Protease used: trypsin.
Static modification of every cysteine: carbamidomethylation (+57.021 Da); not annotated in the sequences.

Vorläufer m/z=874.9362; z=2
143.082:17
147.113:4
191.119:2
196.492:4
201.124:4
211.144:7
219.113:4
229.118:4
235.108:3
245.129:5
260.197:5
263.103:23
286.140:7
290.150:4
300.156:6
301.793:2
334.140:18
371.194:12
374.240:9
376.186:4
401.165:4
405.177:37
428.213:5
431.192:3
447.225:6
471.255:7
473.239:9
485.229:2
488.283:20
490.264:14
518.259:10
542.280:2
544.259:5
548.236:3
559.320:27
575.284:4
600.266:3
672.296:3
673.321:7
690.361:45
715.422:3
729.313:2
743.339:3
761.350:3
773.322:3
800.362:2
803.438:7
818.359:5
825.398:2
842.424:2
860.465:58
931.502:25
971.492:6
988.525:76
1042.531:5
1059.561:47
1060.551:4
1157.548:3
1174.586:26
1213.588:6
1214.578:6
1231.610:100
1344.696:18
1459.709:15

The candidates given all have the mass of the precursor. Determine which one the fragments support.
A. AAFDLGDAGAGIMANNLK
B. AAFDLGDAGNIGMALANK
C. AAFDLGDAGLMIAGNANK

Choice A, AAFDLGDAGAGIMANNLK. The b and y ion matches total 21 for A, 15 for B and 15 for C.

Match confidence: near certain
Peak assignments:
m/z 1231.61: y13
m/z 988.53: y10
m/z 860.47: y8
m/z 1059.56: y11
m/z 690.36: y6
m/z 405.18: b4
m/z 559.32: y5
m/z 1174.59: y12
m/z 931.50: y9
m/z 263.10: int FD
m/z 488.28: y4
m/z 1344.70: y14
m/z 334.14: int AFD
m/z 143.08: b2
m/z 1459.71: y15
m/z 490.26: a5
m/z 518.26: b5
m/z 374.24: y3
m/z 471.26: y4-NH3
m/z 286.14: int DLG
m/z 803.44: y7
m/z 1214.58: y13-NH3
m/z 971.49: y10-NH3
m/z 447.23: int AFDL
m/z 1042.53: y11-NH3
m/z 260.20: y2
m/z 229.12: int DL
m/z 201.12: int DL-CO
m/z 290.15: b3
m/z 147.11: y1
m/z 401.17: int DLGD
m/z 376.19: int FDL
m/z 219.11: int AF
m/z 575.28: b6
m/z 672.30: b7-H2O
m/z 743.34: b8-H2O
m/z 761.35: b8
m/z 235.11: int FD-CO
m/z 191.12: int AF-CO
m/z 800.36: b9-H2O